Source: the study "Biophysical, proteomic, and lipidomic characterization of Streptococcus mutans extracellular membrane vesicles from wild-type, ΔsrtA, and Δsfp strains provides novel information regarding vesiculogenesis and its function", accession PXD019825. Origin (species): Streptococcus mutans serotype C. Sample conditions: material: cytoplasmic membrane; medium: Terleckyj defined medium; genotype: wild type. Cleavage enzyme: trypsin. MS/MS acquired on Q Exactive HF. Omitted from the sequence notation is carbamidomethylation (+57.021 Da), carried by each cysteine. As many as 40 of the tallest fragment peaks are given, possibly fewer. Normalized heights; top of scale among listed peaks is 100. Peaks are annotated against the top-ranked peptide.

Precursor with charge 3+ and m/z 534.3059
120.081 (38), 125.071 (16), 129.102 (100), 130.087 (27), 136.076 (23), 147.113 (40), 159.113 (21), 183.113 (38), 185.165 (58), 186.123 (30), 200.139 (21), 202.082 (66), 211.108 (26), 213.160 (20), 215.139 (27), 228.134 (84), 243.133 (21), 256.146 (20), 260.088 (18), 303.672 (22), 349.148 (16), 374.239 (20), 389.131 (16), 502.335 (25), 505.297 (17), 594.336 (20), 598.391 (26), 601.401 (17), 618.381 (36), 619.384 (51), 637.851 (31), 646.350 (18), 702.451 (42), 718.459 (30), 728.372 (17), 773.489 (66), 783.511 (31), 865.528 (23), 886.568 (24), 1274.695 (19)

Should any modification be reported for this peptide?
No modifications to list.

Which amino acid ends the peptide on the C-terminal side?
K, lysine.

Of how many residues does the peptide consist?
15 residues in total.

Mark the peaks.
129.102 [y1-H2O], 228.134 [b2], 773.489 [y7], 702.451 [y6], 147.113 [y1], 637.851 [y12^2], 130.087 [y1-NH3], 211.108 [b2-NH3], 502.335 [y4], 886.568 [y8], 200.139 [a2], 594.336 [y11^2], 374.239 [y3], 1274.695 [y12], 260.088 [internal SGD], 601.401 [y5], 389.131 [internal SGDE]

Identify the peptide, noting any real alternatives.
LNVSGDELATVKNIK (prob. 0.90)

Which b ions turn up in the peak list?
b2.